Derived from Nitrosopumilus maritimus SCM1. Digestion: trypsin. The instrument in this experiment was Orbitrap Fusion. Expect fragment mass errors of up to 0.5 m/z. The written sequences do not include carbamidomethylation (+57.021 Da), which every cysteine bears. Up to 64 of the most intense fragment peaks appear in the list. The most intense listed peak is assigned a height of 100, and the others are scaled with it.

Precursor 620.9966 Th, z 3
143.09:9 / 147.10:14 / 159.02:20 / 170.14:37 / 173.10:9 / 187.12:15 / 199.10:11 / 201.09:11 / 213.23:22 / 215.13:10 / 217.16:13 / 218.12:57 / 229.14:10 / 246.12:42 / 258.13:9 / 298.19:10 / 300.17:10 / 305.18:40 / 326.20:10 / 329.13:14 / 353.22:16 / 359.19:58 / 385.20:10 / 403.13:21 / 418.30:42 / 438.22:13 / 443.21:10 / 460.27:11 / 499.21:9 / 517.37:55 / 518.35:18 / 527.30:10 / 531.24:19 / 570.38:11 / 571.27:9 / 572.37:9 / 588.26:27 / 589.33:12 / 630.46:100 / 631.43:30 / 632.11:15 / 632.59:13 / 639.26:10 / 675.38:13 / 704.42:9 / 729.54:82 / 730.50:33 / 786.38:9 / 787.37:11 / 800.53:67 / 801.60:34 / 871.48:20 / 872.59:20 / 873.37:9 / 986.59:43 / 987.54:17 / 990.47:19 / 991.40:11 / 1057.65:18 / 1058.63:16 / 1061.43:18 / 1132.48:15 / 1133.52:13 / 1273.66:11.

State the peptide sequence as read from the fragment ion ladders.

The uncharged mass of the precursor at m/z 620.9966 (3+) is 1859.968 Da.

y series, C-terminal end first, starting from the mass of water plus a proton (19.018):
y1 147.10: +128.08 = K/Q
y3 305.18: +158.08 = possibly A + S, or G + T
y4 418.30: +113.12 = L/I
y5 517.37: +99.07 = V
y6 630.46: +113.09 = L/I
y7 729.54: +99.08 = V
y8 800.53: +70.99 = A
y9 871.48: +70.95 = A
y10 986.59: +115.11 = D
y11 1057.65: +71.06 = A
y13 1273.66: +216.01 = possibly D + T, or E + S
The gap from the last y ion to the whole peptide (MH+) is 587.32, which corresponds to a stretch of undetermined residues

We read the b series from the N-terminus, starting from a proton (1.007):
b2 246.12: +245.11 = possibly M + N
b3 359.19: +113.07 = L/I
b4 460.27: +101.08 = T
b? 588.26: +127.99 = possibly K/Q, or A + G
b? 675.38: +87.12 = S
b? 990.47: +315.09 = possibly E + W
b? 1061.43: +70.96 = A
b? 1132.48: +71.05 = A

From b 675.38, y 1057.65 and the neutral mass: 128.95 = E

So far the sequence reads <gap 245.11>LT<gap 127.99>SEADAAVLVL<gap 158.08>(K/Q), with masses in place of the unread parts. Leu and Ile weigh the same, so both are written L.

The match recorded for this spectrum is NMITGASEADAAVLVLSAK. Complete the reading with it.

- NM: calculated 245.083, observed 245.11
- GA: calculated 128.059, observed 127.99
- SA: calculated 158.069, observed 158.08
Whole peptide: calculated 1859.966 Da, measured 1859.968.

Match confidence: near certain
Assigned peaks: y1 at 147.10, y3 at 305.18, y4 at 418.30, y5 at 517.37, y6 at 630.46, y7 at 729.54, y8 at 800.53, y9 at 871.48, y10 at 986.59, y11 at 1057.65, y13 at 1273.66, b2 at 246.12, b3 at 359.19, b4 at 460.27, b6 at 588.26, b7 at 675.38, b9++ at 438.22, b10 at 990.47, b11 at 1061.43, b11++ at 531.24, b12 at 1132.48, b4-NH3 at 443.21, b5-H2O at 499.21, b6-H2O at 570.38, b8-H2O at 786.38, b8-NH3 at 787.37, y2 or a2 at 218.12, y5 M+1 at 518.35, b6 M+1 at 589.33, y6 M+1 at 631.43, y7 M+1 at 730.50, y8 M+1 at 801.60, y10 M+1 at 987.54, b10 M+1 at 991.40, b12 M+1 at 1133.52